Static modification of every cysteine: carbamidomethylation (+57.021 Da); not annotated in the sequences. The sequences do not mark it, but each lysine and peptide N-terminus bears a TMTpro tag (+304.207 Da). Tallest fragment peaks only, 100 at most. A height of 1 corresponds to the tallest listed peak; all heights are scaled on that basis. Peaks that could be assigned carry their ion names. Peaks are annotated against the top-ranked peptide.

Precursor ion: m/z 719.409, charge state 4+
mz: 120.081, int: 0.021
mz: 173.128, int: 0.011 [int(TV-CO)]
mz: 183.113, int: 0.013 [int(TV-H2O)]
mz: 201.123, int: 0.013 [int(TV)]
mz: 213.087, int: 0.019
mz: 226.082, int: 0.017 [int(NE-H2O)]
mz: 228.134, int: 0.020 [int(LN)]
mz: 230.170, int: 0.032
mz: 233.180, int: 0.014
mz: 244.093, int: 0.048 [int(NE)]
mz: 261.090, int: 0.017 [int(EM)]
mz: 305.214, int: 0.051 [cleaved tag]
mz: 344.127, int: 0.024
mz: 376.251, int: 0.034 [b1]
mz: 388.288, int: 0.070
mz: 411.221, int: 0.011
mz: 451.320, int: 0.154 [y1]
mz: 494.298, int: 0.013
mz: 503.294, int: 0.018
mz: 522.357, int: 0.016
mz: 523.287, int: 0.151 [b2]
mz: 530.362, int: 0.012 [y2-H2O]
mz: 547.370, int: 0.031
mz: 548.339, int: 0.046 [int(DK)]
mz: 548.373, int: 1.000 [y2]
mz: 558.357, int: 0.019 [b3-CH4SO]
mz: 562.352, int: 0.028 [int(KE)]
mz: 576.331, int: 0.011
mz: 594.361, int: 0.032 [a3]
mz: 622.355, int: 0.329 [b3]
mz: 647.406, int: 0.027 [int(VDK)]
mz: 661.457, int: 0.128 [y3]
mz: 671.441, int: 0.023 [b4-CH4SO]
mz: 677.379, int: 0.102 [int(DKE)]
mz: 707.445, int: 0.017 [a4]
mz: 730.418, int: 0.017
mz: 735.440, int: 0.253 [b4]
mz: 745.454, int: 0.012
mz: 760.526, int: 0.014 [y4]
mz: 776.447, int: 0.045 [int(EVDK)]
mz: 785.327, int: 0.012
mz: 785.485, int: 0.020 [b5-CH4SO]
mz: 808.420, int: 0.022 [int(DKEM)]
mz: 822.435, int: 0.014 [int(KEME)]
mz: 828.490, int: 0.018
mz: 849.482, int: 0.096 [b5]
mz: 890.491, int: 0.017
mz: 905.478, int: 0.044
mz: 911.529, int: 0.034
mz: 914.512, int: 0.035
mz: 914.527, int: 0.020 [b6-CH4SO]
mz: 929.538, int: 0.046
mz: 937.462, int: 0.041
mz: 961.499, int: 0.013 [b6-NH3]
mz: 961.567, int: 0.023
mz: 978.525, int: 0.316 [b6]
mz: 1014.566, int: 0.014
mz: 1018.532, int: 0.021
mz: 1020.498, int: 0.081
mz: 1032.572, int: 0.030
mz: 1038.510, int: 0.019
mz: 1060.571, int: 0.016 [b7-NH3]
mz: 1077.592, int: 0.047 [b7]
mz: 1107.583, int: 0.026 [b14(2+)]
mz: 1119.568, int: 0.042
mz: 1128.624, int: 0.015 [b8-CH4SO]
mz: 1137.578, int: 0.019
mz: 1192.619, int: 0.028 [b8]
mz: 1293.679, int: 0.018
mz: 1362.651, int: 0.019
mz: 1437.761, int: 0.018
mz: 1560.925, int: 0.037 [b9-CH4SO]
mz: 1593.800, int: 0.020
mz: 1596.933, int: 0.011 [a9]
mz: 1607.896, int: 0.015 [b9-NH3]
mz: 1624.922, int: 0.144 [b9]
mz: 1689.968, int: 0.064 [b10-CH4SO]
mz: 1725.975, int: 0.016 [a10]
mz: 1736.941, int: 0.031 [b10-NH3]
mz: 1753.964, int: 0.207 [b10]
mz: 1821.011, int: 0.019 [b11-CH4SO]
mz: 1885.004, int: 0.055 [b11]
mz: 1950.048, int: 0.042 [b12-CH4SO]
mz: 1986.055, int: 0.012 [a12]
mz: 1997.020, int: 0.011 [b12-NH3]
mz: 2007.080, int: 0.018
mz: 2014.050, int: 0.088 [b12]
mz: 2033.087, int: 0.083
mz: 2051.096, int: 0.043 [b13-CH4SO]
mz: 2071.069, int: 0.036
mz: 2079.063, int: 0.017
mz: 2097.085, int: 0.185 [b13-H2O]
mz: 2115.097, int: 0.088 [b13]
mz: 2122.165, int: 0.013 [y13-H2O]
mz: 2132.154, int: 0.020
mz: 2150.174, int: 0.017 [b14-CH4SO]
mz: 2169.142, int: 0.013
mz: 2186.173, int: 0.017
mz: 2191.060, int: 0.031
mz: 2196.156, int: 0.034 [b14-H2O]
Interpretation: AM[Oxidation]VLNEVDKEMETVIPK (prob. 99%)
Modifications: oxidation on M2
Chemical formula: C108[13C]21H219N23[15N]6O38S2
Protein: Oxysterol-binding protein-related protein 1 (Osbpl1a, Q8K4M9)
Location: 853-869
Measured neutral mass: 2873.607 Da

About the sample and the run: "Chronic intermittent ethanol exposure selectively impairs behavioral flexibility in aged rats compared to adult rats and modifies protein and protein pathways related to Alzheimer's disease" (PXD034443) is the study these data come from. Derived from Rattus norvegicus. Experimental condition: material: hippocampus; time: aged (70 weeks old at start); tmt mix: ethanol gavage and water gavage rats; fraction: 1. Cleavage enzyme: trypsin. Acquisition instrument: Q Exactive HF.